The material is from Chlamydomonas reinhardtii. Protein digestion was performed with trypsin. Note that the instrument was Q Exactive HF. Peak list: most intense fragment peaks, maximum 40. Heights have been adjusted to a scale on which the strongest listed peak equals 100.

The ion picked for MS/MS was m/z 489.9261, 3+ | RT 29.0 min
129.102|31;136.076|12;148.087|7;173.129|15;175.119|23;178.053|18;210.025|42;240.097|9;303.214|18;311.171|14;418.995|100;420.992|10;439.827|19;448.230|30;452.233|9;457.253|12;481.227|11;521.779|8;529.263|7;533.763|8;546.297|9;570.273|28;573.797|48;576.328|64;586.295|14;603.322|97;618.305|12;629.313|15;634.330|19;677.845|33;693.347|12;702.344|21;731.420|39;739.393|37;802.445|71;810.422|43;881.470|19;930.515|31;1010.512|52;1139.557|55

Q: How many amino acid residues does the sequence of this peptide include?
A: 12 amino acid residues.

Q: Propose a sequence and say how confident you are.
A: ISKEEAAYKLC[+57.0215]R (confidence 99%)

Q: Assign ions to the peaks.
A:
| m/z | ion |
|---|---|
| 136.076 | imm Y |
| 173.129 | a2 |
| 175.119 | y1 |
| 448.230 | y3 |
| 452.233 | y11 3+ |
| 570.273 | y9 2+ |
| 576.328 | y4 |
| 634.330 | y10 2+ |
| 677.845 | y11 2+ |
| 739.393 | y5 |
| 810.422 | y6 |
| 881.470 | y7 |
| 1010.512 | y8 |
| 1139.557 | y9 |
Further peaks fit a co-eluting peptide: ILQSIEQSEQAKGNEKR (4+), giving y2 303.214, y4 546.297, y5 603.322, y6 731.420, y8 930.515